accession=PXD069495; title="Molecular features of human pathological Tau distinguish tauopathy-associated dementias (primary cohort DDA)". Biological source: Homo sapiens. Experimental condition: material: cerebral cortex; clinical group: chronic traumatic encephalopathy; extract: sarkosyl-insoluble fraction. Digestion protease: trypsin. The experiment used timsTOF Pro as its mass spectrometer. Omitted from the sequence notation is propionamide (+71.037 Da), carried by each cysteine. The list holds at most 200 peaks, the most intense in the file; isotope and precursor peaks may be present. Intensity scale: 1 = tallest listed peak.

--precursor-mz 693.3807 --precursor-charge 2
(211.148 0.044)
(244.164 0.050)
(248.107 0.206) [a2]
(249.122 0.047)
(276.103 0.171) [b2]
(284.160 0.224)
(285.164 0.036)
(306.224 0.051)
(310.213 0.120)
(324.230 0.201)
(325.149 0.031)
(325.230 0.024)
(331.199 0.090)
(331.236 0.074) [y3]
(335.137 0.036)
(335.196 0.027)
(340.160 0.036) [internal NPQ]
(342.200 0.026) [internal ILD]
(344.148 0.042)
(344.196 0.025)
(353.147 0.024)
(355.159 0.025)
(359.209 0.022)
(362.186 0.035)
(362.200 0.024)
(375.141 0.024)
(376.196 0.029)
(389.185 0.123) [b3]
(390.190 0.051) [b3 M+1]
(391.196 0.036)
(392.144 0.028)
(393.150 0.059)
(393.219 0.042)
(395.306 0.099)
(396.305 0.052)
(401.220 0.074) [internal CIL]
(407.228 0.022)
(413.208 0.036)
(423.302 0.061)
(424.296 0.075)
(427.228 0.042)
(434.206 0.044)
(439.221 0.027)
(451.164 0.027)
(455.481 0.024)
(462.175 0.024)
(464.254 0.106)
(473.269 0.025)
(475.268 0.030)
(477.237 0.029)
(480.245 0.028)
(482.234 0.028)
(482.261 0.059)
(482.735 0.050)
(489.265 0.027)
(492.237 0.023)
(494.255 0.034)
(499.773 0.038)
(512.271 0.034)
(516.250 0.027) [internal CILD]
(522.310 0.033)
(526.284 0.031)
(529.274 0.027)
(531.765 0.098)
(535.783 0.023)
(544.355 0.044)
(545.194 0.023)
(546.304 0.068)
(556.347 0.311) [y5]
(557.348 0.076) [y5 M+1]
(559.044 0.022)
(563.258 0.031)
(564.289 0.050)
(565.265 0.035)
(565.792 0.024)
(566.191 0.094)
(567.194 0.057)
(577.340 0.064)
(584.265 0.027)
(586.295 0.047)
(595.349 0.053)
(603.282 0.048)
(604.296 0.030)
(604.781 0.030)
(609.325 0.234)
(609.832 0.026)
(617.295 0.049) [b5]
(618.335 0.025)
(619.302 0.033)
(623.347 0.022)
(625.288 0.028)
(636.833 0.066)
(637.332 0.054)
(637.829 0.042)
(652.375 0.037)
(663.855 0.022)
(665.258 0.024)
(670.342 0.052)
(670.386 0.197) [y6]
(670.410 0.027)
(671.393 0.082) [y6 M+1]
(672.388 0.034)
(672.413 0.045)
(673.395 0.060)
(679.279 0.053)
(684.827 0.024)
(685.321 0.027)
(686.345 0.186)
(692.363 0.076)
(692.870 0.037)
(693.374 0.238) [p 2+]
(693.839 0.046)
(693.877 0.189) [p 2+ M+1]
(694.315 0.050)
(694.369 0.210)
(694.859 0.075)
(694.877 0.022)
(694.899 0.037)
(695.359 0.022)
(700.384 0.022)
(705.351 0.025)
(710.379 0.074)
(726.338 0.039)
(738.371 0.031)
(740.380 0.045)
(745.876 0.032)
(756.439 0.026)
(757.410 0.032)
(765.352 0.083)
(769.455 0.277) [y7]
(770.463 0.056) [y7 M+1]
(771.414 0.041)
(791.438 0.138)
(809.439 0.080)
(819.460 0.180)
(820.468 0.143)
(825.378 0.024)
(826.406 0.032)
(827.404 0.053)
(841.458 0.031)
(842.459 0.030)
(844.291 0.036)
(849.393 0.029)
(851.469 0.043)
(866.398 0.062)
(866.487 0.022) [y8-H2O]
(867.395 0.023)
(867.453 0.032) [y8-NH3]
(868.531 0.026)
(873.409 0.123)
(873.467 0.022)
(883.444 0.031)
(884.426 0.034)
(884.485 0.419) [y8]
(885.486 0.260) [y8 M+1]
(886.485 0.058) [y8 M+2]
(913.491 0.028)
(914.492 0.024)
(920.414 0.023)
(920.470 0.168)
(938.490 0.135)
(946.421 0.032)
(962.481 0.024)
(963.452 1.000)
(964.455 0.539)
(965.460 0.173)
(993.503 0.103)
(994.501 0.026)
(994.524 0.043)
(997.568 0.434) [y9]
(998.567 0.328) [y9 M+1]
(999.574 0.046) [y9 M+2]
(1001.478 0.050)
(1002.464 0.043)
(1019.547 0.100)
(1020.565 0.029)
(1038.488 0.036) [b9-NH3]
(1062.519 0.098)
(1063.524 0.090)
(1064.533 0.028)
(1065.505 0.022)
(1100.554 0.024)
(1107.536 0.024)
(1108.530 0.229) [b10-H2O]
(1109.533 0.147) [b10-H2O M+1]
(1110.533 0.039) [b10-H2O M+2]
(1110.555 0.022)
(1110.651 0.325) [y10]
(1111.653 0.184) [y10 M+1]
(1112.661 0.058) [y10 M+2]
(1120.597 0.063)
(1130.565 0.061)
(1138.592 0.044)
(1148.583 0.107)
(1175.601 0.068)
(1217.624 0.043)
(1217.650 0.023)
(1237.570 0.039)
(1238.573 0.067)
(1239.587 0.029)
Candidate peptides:
1. TCILDVNPQALK	0.99
Modifications: only the fixed ones | Elemental formula: C60H104N16O19S | Calculated mass: 1384.7384 Da | Matched intensity: 33% | Bonds covered: 7 of 11 | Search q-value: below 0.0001 | Residues whose order the peaks leave open: T1-C2, P8-Q9, A10-K12